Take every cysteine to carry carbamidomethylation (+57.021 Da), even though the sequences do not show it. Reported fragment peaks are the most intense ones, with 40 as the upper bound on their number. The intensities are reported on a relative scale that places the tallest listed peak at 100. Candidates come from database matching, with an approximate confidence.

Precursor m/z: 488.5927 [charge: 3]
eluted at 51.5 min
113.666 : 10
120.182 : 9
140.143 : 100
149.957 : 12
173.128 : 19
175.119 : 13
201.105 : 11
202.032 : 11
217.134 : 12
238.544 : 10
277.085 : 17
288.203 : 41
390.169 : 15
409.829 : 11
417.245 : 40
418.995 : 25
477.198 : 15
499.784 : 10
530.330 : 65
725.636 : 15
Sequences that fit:
* SIM[+15.9949]ELMNVLELR	80%
* SIMELM[+15.9949]NVLELR	10%
Organism: Homo sapiens
Precursor neutral mass: 1462.756 Da
Ion assignments (top candidate): 173.128 (a2) | 175.119 (y1) | 277.085 (M[+15.9949]E internal) | 288.203 (y2) | 390.169 (IM[+15.9949]E internal) | 417.245 (y3) | 477.198 (b4) | 530.330 (y4)

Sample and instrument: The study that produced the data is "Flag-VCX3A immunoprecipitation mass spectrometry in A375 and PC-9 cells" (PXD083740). The analysed material came from Homo sapiens. Experimental condition: material: nuclear extract; genotype: doxycycline-inducible 3xFlag-VCX3A; extract: anti-Flag immunoprecipitate. Protein digestion was performed with trypsin. Spectra were recorded on Q Exactive HF using HCD fragmentation.